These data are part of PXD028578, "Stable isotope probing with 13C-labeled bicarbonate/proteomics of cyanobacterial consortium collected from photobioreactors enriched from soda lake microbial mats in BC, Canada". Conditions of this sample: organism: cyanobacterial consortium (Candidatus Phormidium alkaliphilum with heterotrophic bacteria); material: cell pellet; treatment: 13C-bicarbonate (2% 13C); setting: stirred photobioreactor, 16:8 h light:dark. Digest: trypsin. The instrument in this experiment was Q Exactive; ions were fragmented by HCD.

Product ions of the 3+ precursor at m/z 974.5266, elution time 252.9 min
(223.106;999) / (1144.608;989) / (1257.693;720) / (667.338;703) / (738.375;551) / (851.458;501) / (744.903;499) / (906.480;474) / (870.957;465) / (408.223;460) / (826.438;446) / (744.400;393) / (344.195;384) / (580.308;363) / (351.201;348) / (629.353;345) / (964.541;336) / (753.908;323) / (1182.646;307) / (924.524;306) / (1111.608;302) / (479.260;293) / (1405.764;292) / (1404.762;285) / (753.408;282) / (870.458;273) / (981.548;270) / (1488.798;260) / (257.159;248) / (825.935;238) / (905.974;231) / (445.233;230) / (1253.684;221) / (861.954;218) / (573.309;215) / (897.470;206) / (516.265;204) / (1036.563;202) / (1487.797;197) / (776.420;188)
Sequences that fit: {"VVGLAHFTVGYIFTYAAFLIASTAGKFG": 0.99}
Molecular formula: C143H209N31O35
Explained intensity: 87%
Backbone bonds with an ion: 18 of 27
Neutral mass: 2920.558 Da
Stretches of unproven order: V1-V9, F27-G28
Labelled peaks: 223.106: y2, 257.159: internal AGK, 351.201: y3, 408.223: y4, 479.260: y5, 580.308: y6, 629.353: b12^2, 667.338: y7, 738.375: y8, 744.400: b14-H2O^2, 744.903: b14-H2O^2 isotope, 753.408: b14^2, 753.908: b14^2 isotope, 825.935: b15-H2O^2, 826.438: b15-H2O^2 isotope, 851.458: y9, 870.458: b16^2, 870.957: b16^2 isotope, 905.974: b17^2, 906.480: b17^2 isotope, 924.524: b9, 964.541: y10, 981.548: b10, 1111.608: y11, 1144.608: b11, 1182.646: y12, 1253.684: y13, 1257.693: b12, 1404.762: b13, 1405.764: b13 isotope, 1487.797: b14-H2O, 1488.798: b14-H2O isotope